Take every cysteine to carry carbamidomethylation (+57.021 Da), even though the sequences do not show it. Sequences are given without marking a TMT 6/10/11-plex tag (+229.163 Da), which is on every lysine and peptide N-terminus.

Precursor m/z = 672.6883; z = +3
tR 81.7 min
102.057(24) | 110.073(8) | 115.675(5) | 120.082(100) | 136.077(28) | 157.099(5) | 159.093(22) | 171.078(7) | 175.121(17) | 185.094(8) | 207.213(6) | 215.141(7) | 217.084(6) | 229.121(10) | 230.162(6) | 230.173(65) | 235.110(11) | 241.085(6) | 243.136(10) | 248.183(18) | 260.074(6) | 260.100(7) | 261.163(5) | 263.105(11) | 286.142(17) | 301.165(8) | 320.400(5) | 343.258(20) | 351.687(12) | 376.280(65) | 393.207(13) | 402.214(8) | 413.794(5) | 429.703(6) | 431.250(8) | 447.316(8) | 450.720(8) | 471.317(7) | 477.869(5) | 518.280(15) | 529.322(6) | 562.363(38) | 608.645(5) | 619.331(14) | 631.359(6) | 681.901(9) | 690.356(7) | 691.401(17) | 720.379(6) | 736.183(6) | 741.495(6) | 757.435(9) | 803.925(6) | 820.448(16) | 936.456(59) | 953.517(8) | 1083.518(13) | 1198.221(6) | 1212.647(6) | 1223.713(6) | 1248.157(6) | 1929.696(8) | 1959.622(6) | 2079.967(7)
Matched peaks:
102.057	immonium E
120.082	immonium F
159.093	immonium W
215.141	internal LE-CO
217.084	internal TD
230.173	cleaved tag
235.110	internal DF-CO
243.136	internal LE
261.163	internal FL
263.105	internal DF
376.280	y(1)
402.214	y(4)-NH3^2+
431.250	b(3)
518.280	b(4)
562.363	y(2)
619.331	b(5)
690.356	y(9)-H2O^2+
691.401	y(3)
720.379	b(6)
820.448	y(4)
936.456	b(8)
1083.518	b(9)
Peptide: SGGSTTTDFLEEWK (prob. 99%)
Molecular formula: C84[13C]8H140N18[15N]2O30 | Theoretical neutral mass: 2015.0253 Da | Intensity explained: 59% | Bond coverage: 10 of 13 | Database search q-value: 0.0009 | Protein match: PRKC apoptosis WT1 regulator protein (Pawr, Q925B0) | Residues the ladder does not order: S1-G3, T7-D8

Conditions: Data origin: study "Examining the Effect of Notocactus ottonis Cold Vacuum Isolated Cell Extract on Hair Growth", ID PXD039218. Conditions of this sample: organism: Mus musculus; material: skin; treatment: vehicle (propylene glycol, ethanol, water); time: 1 week; fraction: 4. Digestion enzyme: trypsin. Precursors were fragmented using HCD; instrument: Q Exactive.